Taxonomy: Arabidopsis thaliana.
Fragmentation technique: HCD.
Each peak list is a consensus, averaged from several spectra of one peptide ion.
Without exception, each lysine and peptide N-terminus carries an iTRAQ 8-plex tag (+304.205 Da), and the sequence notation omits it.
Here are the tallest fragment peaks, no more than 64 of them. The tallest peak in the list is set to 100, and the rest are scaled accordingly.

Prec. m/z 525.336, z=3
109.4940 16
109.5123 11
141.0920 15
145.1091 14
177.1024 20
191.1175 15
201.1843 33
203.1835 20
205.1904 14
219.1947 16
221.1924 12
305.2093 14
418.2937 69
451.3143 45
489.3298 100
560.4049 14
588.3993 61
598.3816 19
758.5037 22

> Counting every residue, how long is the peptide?
9 residues.

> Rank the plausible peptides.
IAVLGFAFK (99%)

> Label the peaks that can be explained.
489.33: b_2, 418.29: b_1, 588.40: b_3, 451.31: y_1, 758.50: b_5, 598.38: y_2, 305.21: cleaved tag, 560.40: a_3

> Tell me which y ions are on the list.
y1 and y2.

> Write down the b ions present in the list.
b1, b2, b3 and b5.

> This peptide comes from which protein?
UDP-glucose 6-dehydrogenase 2 (UGD2, Q9LIA8), residues 327 to 335; it is shared, with other genes numbering 1.

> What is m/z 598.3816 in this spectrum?
You are looking at y_2 at m/z 598.3816, which corresponds to the last 2 residues (FK), charge 1+.